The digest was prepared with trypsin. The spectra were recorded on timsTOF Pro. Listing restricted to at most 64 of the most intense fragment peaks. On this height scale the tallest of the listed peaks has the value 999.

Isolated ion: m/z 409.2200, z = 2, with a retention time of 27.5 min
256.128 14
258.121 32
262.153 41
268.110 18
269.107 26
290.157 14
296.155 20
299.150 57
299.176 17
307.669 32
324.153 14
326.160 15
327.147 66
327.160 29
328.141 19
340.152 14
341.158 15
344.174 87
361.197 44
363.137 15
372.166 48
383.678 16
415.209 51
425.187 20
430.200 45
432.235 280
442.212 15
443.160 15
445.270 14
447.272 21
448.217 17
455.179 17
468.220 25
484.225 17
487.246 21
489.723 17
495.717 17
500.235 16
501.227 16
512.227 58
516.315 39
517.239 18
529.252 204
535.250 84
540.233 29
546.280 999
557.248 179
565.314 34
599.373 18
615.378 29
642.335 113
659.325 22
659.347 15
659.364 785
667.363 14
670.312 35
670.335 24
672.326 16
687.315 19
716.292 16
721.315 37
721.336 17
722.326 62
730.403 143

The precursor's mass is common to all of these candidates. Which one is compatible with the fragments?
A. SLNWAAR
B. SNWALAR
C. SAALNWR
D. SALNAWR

SALNAWR, choice D. b and y ion matches: 1 for A, 1 for B, 3 for C and 5 for D.

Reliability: 0.99
Peak assignments: 344.174 y2-NH3, 361.197 y2, 372.166 int NAW, 415.209 y3-NH3, 432.235 y3, 529.252 y4-NH3, 546.280 y4, 642.335 y5-NH3, 659.364 y5, 730.403 y6